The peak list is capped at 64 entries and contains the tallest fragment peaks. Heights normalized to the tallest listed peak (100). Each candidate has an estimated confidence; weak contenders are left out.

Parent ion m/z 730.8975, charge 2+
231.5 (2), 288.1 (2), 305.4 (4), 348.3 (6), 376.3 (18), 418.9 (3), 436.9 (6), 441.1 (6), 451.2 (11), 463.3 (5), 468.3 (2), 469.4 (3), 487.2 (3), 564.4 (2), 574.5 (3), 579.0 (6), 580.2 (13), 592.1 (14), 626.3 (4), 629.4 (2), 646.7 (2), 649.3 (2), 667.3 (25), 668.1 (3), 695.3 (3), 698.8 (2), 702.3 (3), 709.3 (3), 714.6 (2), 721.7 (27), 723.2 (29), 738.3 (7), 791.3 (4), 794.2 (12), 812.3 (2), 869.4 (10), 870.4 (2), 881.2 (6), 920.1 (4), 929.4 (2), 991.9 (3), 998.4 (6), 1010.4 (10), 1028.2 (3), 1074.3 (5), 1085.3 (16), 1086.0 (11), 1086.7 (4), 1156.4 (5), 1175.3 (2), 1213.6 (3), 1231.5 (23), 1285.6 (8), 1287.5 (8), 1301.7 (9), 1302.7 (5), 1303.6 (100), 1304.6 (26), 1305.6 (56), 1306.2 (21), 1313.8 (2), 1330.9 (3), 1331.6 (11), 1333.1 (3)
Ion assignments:
- 451.2: y1 +K[TMTpro]
- 580.2: y2 +E
- 667.3: y3 +S
- 738.3: y4 +A
- 869.4: y5 +M
- 998.4: y6 +E
- 1085.3: y7 +S
- 376.3: b1 +[TMTpro]-A
- 463.3: b2 +S
- 592.1: b3 +E
- 723.2: b4 +M
- 794.2: b5 +A
- 881.2: b6 +S
- 1010.4: b7 +E
- 649.3: y3-H2O
- 564.4: a3
- 695.3: a4
- 721.7: precursor-H2O 2+
- 870.4: y5 isotope
Call: [TMTpro]-ASEMASEK[TMTpro]
Match confidence: near certain, 99%
Alternative assignments: n/a
Mods: a TMTpro tag on the N-terminus and a TMTpro tag on K8; Elemental formula: C49[13C]14H107N11[15N]4O21S; Matched intensity: 36%; Bond coverage: 7 of 7; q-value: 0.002; Species: Homo sapiens; Neutral mass: 1459.780 Da

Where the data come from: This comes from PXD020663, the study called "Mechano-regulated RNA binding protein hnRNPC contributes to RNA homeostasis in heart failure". The specimen is from Homo sapiens. The protease here was trypsin. Precursors were fragmented using CID; instrument: Orbitrap Fusion Lumos. MS2 resolution: low (0.5 m/z tolerance).